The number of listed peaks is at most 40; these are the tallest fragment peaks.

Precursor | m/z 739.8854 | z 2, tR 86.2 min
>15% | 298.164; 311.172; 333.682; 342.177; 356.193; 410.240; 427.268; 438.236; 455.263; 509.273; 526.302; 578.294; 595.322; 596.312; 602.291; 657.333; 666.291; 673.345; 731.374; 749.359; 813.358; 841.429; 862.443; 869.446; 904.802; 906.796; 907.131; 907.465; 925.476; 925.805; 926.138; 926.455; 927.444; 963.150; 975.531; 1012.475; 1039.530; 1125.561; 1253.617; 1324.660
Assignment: unidentified
Observed mass: 1477.756 Da

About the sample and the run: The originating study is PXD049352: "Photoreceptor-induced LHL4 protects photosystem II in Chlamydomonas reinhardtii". This one is from Chlamydomonas reinhardtii. Proteolysis: trypsin. The instrument in this experiment was Orbitrap Exploris 480.